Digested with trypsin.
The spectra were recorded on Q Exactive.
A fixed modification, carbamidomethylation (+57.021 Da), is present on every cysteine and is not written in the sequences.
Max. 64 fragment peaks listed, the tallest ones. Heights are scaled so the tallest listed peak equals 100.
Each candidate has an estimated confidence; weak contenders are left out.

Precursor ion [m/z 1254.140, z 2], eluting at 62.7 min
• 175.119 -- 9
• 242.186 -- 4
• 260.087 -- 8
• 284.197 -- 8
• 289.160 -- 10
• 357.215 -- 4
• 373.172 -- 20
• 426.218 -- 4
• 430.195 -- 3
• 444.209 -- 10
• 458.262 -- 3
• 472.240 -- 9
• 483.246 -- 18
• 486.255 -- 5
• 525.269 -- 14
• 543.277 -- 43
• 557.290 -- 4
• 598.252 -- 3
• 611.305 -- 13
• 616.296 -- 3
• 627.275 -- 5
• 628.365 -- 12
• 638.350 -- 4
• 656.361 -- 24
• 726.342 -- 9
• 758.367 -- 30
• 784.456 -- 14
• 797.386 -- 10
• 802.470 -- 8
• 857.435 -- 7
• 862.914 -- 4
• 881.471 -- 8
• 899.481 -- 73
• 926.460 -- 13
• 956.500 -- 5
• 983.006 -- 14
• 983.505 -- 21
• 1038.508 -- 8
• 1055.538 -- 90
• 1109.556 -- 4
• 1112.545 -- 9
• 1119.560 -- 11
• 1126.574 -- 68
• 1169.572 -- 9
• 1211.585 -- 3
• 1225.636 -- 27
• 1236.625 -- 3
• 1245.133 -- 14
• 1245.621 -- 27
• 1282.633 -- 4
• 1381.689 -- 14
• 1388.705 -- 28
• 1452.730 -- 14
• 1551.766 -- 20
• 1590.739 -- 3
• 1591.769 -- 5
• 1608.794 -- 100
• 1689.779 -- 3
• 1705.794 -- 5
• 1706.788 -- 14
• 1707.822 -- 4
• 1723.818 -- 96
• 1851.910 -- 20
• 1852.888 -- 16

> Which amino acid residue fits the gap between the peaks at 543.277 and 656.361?
Spacing 113.084 -> leucine or isoleucine (L/I), residue mass 113.084.

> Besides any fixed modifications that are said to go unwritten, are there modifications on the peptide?
No, there is none to report.

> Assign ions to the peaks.
175.119 y1, 242.186 LK internal, 260.087 SGD internal, 284.197 b3, 289.160 y2, 357.215 DLK internal, 373.172 LSGD internal, 426.218 y3, 472.240 DLKD internal, 483.246 y4, 525.269 b6-H2O, 543.277 b6, 611.305 y5, 628.365 a7, 638.350 b7-H2O, 656.361 b7, 758.367 y6, 784.456 b8, 857.435 y7, 881.471 b9-H2O, 899.481 b9, 926.460 y16^2, 956.500 b10, 983.006 y17^2, 983.505 y17^2 iso1, 1038.508 y9-NH3, 1055.538 y9, 1109.556 y10-NH3, 1112.545 y20^2, 1119.560 b11, 1126.574 y10, 1225.636 y11, 1245.133 precursor-H2O^2, 1245.621 precursor-NH3^2, 1282.633 b12, 1381.689 b13, 1388.705 y12, 1452.730 b14, 1551.766 y13, 1591.769 y14-NH3, 1608.794 y14, 1705.794 y15-H2O, 1706.788 y15-NH3, 1723.818 y15, 1851.910 y16

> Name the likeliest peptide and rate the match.
VALSGDLKDGYYVAPTVFQGHNR, secure

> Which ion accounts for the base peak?
m/z 1608.794 is labelled y14, which refers to the last 14 residues (GYYVAPTVFQGHNR), charge 1+.

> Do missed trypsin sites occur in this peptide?
1, after K8.

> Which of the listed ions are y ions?
y1, y2, y3, y4, y5, y6, y7, y9, y10, y11, y12, y13, y14, y15, y16, y17 and y20.

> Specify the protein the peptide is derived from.
Aldehyde dehydrogenase family protein (MXAN_5040, Q1D2C8), residues 373 to 395.